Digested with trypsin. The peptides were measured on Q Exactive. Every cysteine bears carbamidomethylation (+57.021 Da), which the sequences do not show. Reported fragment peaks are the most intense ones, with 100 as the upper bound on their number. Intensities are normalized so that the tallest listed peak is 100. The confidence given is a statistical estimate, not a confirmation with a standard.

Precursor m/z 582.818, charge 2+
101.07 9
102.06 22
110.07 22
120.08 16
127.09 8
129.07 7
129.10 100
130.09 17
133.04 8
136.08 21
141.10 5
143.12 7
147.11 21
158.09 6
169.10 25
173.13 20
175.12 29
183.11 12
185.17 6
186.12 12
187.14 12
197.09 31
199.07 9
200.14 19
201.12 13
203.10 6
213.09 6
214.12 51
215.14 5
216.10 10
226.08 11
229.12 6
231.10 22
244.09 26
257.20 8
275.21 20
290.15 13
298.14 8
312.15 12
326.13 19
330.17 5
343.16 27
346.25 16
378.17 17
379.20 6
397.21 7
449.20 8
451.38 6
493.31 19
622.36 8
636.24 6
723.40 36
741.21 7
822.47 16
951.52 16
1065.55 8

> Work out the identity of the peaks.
{"y1 +K": 147.11, "y2 +K": 275.21, "y3 +A": 346.25, "y4 +F": 493.31, "y5 +E": 622.36, "y6 +T": 723.40, "y7 +V": 822.47, "y8 +E": 951.52, "y9 +N": 1065.55, "b2 +VN": 214.12, "b3 +E": 343.16, "y1-H2O": 129.10, "y1-NH3": 130.09, "y2-H2O": 257.20, "b2-NH3": 197.09, "b3-NH3": 326.13, "a2": 186.12, "internal EVT-H2O": 312.15, "internal EVT": 330.17, "internal TEF": 378.17, "internal TEFA": 449.20, "E immonium": 102.06, "F immonium": 120.08}

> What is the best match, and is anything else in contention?
VNEVTEFAKK (firm, 99%)

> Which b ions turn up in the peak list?
b2 and b3.

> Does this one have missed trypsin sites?
1 missed: after K9.

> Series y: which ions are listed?
y1, y2, y3, y4, y5, y6, y7, y8 and y9.